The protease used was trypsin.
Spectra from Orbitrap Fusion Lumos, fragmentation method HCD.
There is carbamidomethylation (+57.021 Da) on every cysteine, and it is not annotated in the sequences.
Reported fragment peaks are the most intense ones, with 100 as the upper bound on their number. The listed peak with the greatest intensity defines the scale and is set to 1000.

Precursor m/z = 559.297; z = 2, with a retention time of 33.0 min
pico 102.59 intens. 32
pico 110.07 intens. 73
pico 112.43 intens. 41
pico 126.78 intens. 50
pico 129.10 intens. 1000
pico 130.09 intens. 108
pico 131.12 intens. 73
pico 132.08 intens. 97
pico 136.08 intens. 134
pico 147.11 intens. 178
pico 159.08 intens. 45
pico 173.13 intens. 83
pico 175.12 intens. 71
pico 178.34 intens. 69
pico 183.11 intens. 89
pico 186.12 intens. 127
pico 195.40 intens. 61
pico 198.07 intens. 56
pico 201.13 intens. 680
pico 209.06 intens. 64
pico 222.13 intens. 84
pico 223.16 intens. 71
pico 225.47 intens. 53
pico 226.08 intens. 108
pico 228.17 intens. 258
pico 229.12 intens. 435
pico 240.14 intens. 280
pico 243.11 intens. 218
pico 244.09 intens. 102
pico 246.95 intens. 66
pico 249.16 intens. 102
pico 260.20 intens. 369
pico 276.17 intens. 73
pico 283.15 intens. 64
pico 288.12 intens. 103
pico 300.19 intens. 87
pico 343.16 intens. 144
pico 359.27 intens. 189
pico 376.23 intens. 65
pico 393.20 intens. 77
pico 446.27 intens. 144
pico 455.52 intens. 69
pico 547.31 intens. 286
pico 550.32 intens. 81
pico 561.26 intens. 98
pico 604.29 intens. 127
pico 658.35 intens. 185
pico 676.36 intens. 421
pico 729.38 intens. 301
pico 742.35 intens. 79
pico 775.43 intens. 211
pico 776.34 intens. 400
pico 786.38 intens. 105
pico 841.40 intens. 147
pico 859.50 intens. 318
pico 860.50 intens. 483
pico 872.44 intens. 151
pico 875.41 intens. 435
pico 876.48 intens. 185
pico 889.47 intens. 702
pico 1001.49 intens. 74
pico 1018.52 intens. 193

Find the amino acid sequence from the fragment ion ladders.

Precursor record: m/z 559.297 | charge 2+ | neutral mass 1116.579 Da.

The y series goes from the C-terminus, and its starting value is water plus a proton (19.018):
y1 147.11: +128.09 = K
y2 260.20: +113.09 = L/I
y 446.27: +186.07 = a gap (could be W, or A + D, or E + G, in either order)
y 547.31: +101.04 = T
y 676.36: +129.05 = E
y 775.43: +99.07 = V
y 889.47: +114.04 = N
y 1018.52: +129.05 = E
The last y ion falls 99.07 short of MH+, which corresponds to V

b ladder from the N-terminus, baseline proton = 1.007:
b2 229.12: +228.11 = a gap (could be D + L/I, or E + V, or M + P, in either order)
b3 343.16: +114.04 = N

Together the steps give VENVET<186.07>LK, with each open stretch written as its mass. I and L are not distinguished.

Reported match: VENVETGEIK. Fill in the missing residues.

186.07 = GE (calculated 186.064)
Its calculated mass is 1116.566 Da, and the precursor gives 1116.579.

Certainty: very high
Ions assigned:
y1-H2O	129.10
y8	889.47
a2	201.13
b2	229.12
y6	676.36
y2	260.20
y5	547.31
y7	775.43
y9	1018.52
y6-H2O	658.35
y1	147.11
y8-NH3	872.44
y4	446.27
b3	343.16
y1-NH3	130.09
int. ETG	288.12
y9-NH3	1001.49